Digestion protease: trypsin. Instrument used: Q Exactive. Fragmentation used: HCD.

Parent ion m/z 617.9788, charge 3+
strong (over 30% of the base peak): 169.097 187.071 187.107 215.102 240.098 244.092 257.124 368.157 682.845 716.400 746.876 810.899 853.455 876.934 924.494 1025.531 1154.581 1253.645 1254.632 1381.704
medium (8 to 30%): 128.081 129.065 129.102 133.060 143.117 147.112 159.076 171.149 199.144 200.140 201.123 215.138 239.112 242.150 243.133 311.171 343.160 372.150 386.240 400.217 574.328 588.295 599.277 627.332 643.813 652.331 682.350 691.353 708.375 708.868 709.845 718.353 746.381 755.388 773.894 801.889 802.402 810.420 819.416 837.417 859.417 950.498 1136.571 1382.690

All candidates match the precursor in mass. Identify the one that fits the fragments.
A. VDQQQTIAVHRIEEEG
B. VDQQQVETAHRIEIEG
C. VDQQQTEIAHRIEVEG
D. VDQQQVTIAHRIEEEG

Option: B; peptide: VDQQQVETAHRIEIEG. For the b and y ions, the match counts are 10 for A, 15 for B, 10 for C and 11 for D.

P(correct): 99%
Annotated peaks:
187.07 y(2)-H2O
187.11 a(2)
215.10 b(2)
215.14 internal-IE-CO
243.13 internal-IE
244.09 internal-DQ
257.12 internal-QQ
343.16 b(3)
372.15 internal-DQQ
599.28 b(5)
627.33 y(11)++
682.35 y(12)-H2O++
682.85 y(12)-NH3++
691.35 y(12)++
716.40 y(6)
746.38 y(13)-H2O++
746.88 y(13)-NH3++
755.39 y(13)++
810.42 y(14)-H2O++
810.90 y(14)-NH3++
819.42 y(14)++
853.46 y(7)
876.93 y(15)++
924.49 y(8)
1025.53 y(9)
1136.57 y(10)-H2O
1154.58 y(10)
1253.65 y(11)
1381.70 y(12)